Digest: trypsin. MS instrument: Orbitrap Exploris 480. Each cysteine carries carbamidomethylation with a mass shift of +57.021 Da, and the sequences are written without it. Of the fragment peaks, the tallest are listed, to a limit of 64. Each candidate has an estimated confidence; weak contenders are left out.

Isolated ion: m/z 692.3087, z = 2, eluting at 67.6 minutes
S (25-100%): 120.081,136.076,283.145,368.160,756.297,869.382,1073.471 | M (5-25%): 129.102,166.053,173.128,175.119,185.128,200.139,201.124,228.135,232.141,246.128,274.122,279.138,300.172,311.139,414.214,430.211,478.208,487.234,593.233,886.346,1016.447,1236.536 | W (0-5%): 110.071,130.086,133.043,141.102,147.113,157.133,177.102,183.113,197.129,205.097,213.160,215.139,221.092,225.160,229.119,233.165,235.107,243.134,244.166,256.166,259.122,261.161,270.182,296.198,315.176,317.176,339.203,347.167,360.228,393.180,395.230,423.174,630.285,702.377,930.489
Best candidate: FYGFIYDMDGR
Assignment confidence: firm, 99%
Modified residues: none
Elemental formula: C65H86N14O18S
Mass error: +4.6 ppm
Share of listed intensity explained: 67%
Bonds covered: 10 of 10
Precursor neutral mass: 1382.603 Da
Interpreted peaks: 120.08 Imm-F, 136.08 Imm-Y, 175.12 y1, 177.10 GF-CO internal, 205.10 GF internal, 221.09 YG internal, 232.14 y2, 233.17 FI-CO internal, 261.16 FI internal, 283.15 a2, 311.14 b2, 347.17 y3, 368.16 b3, 478.21 y4, 593.23 y5, 756.30 y6, 869.38 y7, 1016.45 y8, 1073.47 y9, 1236.54 y10